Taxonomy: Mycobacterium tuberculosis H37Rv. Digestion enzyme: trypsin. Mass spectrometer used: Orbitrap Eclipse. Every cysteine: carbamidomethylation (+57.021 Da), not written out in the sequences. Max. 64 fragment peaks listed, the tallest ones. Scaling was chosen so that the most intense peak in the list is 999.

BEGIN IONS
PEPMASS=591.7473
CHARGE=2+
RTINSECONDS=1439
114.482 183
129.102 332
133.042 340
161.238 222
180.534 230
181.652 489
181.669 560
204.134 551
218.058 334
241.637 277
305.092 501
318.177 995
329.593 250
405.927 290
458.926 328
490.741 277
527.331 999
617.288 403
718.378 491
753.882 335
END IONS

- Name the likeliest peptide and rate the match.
  CGSCSAEINGK (confidence 99%)

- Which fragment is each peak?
  129.102 -> y1-H2O; 133.042 -> a1; 204.134 -> y2; 218.058 -> b2; 305.092 -> b3; 318.177 -> y3; 718.378 -> y7

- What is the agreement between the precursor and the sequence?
  Error -0.4 ppm vs. calculated m/z 591.7475.

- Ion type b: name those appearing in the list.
  b2 and b3.

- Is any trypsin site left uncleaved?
  Count: 0.

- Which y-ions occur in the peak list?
  y2, y3 and y7.